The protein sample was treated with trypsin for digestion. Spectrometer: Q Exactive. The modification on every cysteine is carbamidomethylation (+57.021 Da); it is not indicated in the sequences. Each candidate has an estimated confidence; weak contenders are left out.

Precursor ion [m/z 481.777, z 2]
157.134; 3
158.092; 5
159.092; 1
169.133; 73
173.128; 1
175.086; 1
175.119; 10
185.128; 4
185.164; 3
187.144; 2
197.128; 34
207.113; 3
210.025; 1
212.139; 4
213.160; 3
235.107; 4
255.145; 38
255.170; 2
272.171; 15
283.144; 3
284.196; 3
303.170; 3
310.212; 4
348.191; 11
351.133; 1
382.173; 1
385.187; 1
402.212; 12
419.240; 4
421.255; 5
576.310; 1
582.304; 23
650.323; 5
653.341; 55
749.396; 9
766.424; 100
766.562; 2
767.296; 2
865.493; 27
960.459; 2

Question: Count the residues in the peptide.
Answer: The peptide has 8 residues.

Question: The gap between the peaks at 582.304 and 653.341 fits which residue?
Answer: The spacing comes out at 71.037. That corresponds to alanine (A), residue mass 71.037.

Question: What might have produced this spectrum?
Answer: PVIAYFPR [99%]

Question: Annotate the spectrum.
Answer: 157.134 [internal IA-CO]; 158.092 [y1-NH3]; 169.133 [a2]; 175.119 [y1]; 185.128 [internal IA]; 185.164 [internal VI-CO]; 197.128 [b2]; 207.113 [internal AY-CO]; 213.160 [internal VI]; 235.107 [internal AY]; 255.145 [y2-NH3]; 272.171 [y2]; 283.144 [y4-NH3²⁺]; 284.196 [internal VIA]; 310.212 [b3]; 348.191 [internal IAY]; 382.173 [internal AYF]; 402.212 [y3-NH3]; 419.240 [y3]; 582.304 [y4]; 653.341 [y5]; 749.396 [y6-NH3]; 766.424 [y6]; 865.493 [y7]

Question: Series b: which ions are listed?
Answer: b2 and b3.

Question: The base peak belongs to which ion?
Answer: m/z 766.424 is assigned as y6, that is, the last 6 residues (IAYFPR), charge 1+.

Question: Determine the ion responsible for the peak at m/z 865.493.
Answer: Peak at m/z 865.493, assigned y7: the last 7 residues (VIAYFPR), charge 1+.